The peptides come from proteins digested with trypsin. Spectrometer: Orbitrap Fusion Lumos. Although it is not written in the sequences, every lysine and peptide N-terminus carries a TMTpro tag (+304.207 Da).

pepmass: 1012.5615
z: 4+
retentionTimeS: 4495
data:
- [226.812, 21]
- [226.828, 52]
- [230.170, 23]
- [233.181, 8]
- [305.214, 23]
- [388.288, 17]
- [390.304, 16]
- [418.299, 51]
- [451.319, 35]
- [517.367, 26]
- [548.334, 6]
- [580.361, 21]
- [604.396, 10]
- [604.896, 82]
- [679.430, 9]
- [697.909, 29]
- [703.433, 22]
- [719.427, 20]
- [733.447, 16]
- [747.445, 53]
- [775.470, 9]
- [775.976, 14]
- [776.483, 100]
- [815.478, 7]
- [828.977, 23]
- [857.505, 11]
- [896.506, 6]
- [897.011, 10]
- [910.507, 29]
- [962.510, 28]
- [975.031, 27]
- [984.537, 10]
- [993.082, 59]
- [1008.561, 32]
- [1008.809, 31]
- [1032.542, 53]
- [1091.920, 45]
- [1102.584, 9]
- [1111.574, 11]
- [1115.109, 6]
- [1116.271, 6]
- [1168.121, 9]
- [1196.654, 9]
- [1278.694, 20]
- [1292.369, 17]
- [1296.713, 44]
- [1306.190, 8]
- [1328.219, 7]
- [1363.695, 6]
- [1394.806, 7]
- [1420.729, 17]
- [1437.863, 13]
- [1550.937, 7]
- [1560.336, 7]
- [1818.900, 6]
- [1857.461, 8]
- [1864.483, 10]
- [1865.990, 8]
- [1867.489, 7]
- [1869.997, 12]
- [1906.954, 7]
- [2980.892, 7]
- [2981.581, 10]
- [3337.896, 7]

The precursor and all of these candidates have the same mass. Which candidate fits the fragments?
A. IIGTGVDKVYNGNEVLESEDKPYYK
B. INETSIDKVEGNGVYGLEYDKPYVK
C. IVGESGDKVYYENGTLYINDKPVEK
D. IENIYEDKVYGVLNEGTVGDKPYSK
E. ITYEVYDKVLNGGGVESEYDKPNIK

It's C: IVGESGDKVYYENGTLYINDKPVEK. For the b and y ions, the match counts are 4 for A, 3 for B, 21 for C, 6 for D and 5 for E.

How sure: 0.99
What each peak is:
y1	451.32
y2	580.36
y3	679.43
y4	776.48
y5++	604.90
y7	1437.86
y7++	719.43
y8	1550.94
y8++	775.98
y9++	857.51
y12++	993.08
b1	418.30
b2	517.37
b4	703.43
b7	962.51
b8	1394.81
b8++	697.91
b9++	747.45
b10++	828.98
b11++	910.51
b12++	975.03
a1	390.30
internal DK	548.33
tag ion	305.21